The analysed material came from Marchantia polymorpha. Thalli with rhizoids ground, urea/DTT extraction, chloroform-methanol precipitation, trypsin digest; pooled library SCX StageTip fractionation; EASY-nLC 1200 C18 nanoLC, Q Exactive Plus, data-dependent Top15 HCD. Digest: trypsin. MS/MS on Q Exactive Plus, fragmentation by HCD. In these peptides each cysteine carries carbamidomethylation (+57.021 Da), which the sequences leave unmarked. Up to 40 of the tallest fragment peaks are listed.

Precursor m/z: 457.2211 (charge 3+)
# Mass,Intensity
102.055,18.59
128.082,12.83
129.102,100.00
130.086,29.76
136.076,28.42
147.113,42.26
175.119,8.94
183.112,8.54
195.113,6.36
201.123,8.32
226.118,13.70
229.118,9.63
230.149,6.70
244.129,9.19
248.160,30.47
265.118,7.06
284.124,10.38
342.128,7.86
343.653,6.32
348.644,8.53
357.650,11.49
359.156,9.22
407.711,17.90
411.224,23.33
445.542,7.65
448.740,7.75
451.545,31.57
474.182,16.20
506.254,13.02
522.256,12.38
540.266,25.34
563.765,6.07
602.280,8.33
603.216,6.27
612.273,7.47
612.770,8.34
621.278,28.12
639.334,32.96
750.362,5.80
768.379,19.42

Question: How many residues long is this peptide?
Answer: A total of 11 residues.

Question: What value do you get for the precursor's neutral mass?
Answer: Subtract 1.00728 from the m/z and multiply the result by 3: 1368.641 Da.

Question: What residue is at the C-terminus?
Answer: K = lysine.

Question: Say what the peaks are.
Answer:
147.11,y1+
248.16,y2+
411.22,y3+
540.27,y4+
639.33,y5+
768.38,y6+
448.74,y7++
506.25,y8++
563.77,y9++
621.28,y10++
244.13,b2+
359.16,b3+
474.18,b4+
602.28,b5+
612.27,b10++
129.10,y1-H2O+
130.09,y1-NH3+
230.15,y2-H2O+
522.26,y4-H2O+
750.36,y6-H2O+
612.77,y10-NH3++
226.12,b2-H2O+
342.13,b3-NH3+
357.65,b6-NH3++
451.55,parent-NH3+++
201.12,int. EV-CO
229.12,int. EV
265.12,int. YT
102.06,imm(E)
136.08,imm(Y)

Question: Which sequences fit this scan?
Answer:
1. KDDDKEVEYTK - 0.99

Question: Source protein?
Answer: THIF-type NAD/FAD binding fold domain-containing protein (AXG93_1617s1380, A0A176W7Q2), residues 186 to 196.

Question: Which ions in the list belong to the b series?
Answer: b2, b3, b4, b5 and b10.

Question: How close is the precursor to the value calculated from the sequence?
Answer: The calculated m/z comes out at 457.2209, for an error of +0.4 ppm.

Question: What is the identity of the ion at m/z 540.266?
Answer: The peak at m/z 540.266 comes from y4+, that is, the last 4 residues (EYTK), charge 1+.